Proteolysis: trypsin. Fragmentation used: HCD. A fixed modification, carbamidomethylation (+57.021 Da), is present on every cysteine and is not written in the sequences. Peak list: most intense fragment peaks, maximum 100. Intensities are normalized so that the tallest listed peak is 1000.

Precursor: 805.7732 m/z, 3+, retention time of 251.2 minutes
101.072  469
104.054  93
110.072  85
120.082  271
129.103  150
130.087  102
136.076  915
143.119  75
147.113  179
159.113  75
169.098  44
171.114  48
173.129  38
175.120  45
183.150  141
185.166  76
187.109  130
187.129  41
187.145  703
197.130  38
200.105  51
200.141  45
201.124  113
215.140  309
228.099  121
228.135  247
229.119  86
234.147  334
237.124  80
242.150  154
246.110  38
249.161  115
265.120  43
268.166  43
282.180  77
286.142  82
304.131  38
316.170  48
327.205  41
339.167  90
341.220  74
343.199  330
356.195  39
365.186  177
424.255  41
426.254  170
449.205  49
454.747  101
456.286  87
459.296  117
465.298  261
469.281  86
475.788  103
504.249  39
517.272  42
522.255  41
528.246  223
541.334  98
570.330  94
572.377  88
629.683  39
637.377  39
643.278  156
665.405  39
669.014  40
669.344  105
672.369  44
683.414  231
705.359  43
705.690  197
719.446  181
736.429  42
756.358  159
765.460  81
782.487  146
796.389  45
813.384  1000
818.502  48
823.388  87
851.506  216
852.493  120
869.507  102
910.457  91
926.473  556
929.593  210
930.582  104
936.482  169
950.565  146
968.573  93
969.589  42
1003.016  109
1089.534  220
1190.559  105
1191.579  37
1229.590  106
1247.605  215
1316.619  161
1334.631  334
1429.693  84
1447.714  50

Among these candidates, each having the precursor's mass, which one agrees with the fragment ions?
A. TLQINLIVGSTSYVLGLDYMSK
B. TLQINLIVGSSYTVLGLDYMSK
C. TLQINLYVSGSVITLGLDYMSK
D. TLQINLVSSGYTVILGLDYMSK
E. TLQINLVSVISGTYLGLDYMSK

E
In terms of matched b and y ions, the counts are 13 for A, 13 for B, 13 for C, 15 for D and 21 for E.

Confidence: 0.99
Interpreted peaks: imm. Q (101.072), imm. M (104.054), y1-18 (129.103), y1-17 (130.087), imm. Y (136.076), LG-28 internal (143.119), y1 (147.113), VS-28 internal (159.113), VS-18 internal (169.098), LG internal (171.114), IS-28 internal (173.129), VS internal (187.109), a2 (187.145), b2-18 (197.130), IN-28 internal (200.141), IS internal (201.124), b2 (215.140), SGT-18 internal (228.099), IN internal (228.135), LD internal (229.119), y2 (234.147), TY-28 internal (237.124), LQ internal (242.150), SGT internal (246.110), TY internal (265.120), GLD internal (286.142), NLV internal (327.205), INL internal (341.220), b3 (343.199), QIN internal (356.195), y3 (365.186), GLDY internal (449.205), b4 (456.286), LQIN internal (469.281), y4 (528.246), b5 (570.330), y5 (643.278), b6-18 (665.405), b6 (683.414), y6 (756.358), b7-17 (765.460), b7 (782.487), y7 (813.384), b8-18 (851.506), b8-17 (852.493), b8 (869.507), y8 (926.473), b9-18 (950.565), b9 (968.573), y9 (1089.534), y10 (1190.559), y11-18 (1229.590), y11 (1247.605), y12-18 (1316.619), y12 (1334.631), y13-18 (1429.693), y13 (1447.714)